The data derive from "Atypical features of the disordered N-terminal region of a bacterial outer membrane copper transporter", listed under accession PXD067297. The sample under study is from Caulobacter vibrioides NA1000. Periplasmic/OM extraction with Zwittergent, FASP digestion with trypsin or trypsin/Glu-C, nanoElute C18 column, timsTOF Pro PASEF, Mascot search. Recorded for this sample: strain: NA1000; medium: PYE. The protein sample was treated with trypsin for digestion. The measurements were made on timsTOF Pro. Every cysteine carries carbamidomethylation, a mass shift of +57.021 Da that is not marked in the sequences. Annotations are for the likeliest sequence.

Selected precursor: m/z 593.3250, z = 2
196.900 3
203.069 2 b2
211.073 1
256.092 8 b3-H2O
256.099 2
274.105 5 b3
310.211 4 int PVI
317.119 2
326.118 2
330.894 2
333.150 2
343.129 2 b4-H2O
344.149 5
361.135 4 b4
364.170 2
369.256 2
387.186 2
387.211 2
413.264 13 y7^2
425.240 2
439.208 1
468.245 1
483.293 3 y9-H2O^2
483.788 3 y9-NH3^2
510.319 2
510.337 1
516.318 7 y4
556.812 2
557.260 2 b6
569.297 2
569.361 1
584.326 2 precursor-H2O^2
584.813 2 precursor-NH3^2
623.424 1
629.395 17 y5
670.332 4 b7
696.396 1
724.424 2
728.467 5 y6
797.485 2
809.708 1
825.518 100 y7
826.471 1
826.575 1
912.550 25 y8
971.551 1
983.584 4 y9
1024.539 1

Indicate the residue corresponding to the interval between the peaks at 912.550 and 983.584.
The residue mass of alanine (A) is 71.037, which matches the gap of 71.034.

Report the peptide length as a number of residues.
Its length is 11 residues.

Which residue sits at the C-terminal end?
It is arginine (R).

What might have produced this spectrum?
DSASPVIILDR - confident

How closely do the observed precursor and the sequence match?
The m/z calculates to 593.3273, so the error is -3.9 ppm.